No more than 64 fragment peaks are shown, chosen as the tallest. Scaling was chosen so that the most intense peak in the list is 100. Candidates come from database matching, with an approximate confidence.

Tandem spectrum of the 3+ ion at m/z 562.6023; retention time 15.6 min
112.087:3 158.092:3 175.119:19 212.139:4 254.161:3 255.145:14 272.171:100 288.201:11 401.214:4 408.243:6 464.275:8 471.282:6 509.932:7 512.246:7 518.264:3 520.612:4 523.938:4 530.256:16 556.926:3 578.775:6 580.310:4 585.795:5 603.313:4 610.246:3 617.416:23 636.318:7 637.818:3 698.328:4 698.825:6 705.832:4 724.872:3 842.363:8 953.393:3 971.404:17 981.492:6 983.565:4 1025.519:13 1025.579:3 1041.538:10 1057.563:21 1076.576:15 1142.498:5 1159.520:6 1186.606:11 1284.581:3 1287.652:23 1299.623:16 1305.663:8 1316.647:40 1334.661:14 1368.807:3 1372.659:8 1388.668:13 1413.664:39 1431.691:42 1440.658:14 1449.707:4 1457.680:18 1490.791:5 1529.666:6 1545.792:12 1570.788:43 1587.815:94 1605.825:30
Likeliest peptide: [TMTpro]-RRES[Phospho]QDEEPR
ID confidence: secure, 99%
PTMs: a TMTpro tag on the N-terminus and phosphorylation on S4
Elemental formula: C58[13C]7H110N21[15N]2O27P
Precursor error: -0.2 ppm
Explained intensity: 32%
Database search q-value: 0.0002
From protein: Epidermal growth factor receptor kinase substrate 8-like protein 2 (Eps8l2, Q99K30)
Species: Mus musculus
Ion assignments: imm. R-NH3 112.087, y1-NH3 158.092, y1 175.119, y2-H2O 254.161, y2-NH3 255.145, y2 272.171, y3 401.214, b4-H3PO4++ 408.243, y4-H2O 512.246, y4 530.256, precursor-NH3+++ 556.926, b6++ 578.775, b2 617.416, y7-H3PO4 842.363, y8-H3PO4 971.404, b8-H3PO4 1316.647

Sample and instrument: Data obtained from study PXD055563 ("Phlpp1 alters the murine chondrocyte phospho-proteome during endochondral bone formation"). The origin of the sample is Mus musculus. Sample conditions: material: chondrocytes; extract: phosphopeptide enriched (Fe-NTA); fraction: 03. The proteins were cleaved with trypsin. Instrument used: Orbitrap Fusion Lumos.